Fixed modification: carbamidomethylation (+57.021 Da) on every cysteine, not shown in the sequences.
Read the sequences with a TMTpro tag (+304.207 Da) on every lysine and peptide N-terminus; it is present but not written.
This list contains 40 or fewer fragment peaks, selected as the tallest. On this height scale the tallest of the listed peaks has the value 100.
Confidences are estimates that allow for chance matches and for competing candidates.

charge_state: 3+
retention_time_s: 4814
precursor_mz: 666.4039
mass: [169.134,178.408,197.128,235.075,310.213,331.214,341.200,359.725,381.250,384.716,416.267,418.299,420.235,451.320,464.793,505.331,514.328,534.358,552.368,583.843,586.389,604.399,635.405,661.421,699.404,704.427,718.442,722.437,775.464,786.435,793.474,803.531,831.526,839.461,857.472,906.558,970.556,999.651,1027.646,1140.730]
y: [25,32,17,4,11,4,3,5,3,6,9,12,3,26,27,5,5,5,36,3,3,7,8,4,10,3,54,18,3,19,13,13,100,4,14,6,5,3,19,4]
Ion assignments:
451.320,y1
552.368,y2
699.404,y3
786.435,y4
857.472,y5
970.556,y6
583.843,y8++
418.299,b1
505.331,b2
604.399,b3
661.421,b4
718.442,b5
831.526,b6
1027.646,b8
1140.730,b9
534.358,y2-H2O
635.405,y3-CH4SO
341.200,y3-H2O++
722.437,y4-CH4SO
384.716,y4-H2O++
793.474,y5-CH4SO
839.461,y5-H2O
420.235,y5-H2O++
906.558,y6-CH4SO
586.389,b3-H2O
803.531,a6
999.651,a8
169.134,PV-CO internal
197.128,PV internal
235.075,SM[Oxidation] internal
310.213,LPV internal
381.250,PVLA internal
Ranking:
  ISVGGLPVLASM[Oxidation]TK, almost certain, 99%
PTMs: oxidation on M12 | Mass error: +0.5 ppm | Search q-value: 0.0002 | Protein: Soluble calcium-activated nucleotidase 1 (CANT1, Q8WVQ1) | Protein's organism: Homo sapiens | Observed mass: 1996.190 Da

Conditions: Sample from Homo sapiens. Sample details: strain: HCT116; material: cell lysate; extract: soluble fraction after 48-58 °C heat gradient; multiplexed treatments: water control, O-acetyl-ADP-ribose, ADP-ribose, nicotinamide, NAD, AMP (1 mM each). Proteins were proteolysed with trypsin. Mass spectrometer: Orbitrap Fusion Lumos. Fragmentation method: HCD.